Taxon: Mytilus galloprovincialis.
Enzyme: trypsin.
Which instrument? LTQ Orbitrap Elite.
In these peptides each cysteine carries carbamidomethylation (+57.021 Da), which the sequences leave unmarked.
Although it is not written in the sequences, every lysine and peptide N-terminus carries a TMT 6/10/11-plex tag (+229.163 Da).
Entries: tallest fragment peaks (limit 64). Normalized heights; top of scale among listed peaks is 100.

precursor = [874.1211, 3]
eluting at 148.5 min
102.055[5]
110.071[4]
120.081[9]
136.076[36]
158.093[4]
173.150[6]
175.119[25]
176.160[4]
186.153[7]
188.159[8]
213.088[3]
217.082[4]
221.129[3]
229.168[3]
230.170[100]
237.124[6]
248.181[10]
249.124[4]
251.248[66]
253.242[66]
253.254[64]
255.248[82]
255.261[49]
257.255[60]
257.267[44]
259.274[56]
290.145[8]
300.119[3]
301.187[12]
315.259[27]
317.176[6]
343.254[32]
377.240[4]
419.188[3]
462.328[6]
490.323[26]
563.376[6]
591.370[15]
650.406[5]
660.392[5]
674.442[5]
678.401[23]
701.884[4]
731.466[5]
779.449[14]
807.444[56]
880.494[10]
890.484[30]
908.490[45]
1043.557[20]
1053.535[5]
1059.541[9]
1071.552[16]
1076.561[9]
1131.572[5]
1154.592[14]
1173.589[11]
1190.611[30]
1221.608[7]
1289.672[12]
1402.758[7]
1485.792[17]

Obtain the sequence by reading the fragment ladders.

The precursor ion (m/z 874.1211, charge 3+) has a neutral mass of 2619.341 Da.

Start at 19.018 (water plus a proton) and follow the y series from the C-terminus:
y1 175.119: +156.101 = R
y2 290.145: +115.026 = D
y3 419.188: +129.043 = E
y5 890.484: +471.296 = possibly K(+229.16) + N
y6 1076.561: +186.077 = W
y7 1190.611: +114.050 = N
y8 1289.672: +99.061 = V
y9 1402.758: +113.086 = L/I
From the last y ion up to MH+: 1217.59 = an unassigned stretch

Start at 1.007 (a proton) and follow the b series from the N-terminus:
b1 343.254: +342.247 = L/I with the terminal +229.16
b2 490.323: +147.069 = F
b3 591.370: +101.047 = T
b4 678.401: +87.031 = S
b5 807.444: +129.043 = E
b6 908.490: +101.046 = T
b7 1071.552: +163.062 = Y

Across the two ladders, b 1071.552 to the complement of y 1402.758: 147.05 = M(+15.99)

Combined: LFTSETYM(+15.99)LVNW<471.296>EDR. These steps give only the mass of each gap. L = Leu or Ile.

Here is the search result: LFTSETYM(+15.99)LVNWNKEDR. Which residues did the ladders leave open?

471.296 = NK(+229.16) (calculated 471.301)
Peptide mass: 2619.341 Da (calculated).

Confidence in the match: near certain, 99%
Labelled peaks: {"y1": 175.119, "y2": 290.145, "y3": 419.188, "y5": 890.484, "y6": 1076.561, "y7": 1190.611, "y8": 1289.672, "y9": 1402.758, "y9²⁺": 701.884, "b1": 343.254, "b2": 490.323, "b3": 591.370, "b4": 678.401, "b5": 807.444, "b6": 908.490, "b7": 1071.552, "y1-NH3": 158.093, "y6-NH3": 1059.541, "y7-NH3": 1173.589, "y10-CH4SO": 1485.792, "b4-H2O": 660.392, "b7-H2O": 1053.535, "b8-CH4SO": 1154.592, "a1": 315.259, "a2": 462.328, "a3": 563.376, "a4": 650.406, "a5": 779.449, "a6": 880.494, "a7": 1043.557, "immonium E": 102.055, "immonium F": 120.081, "immonium Y": 136.076, "whole tag": 230.170}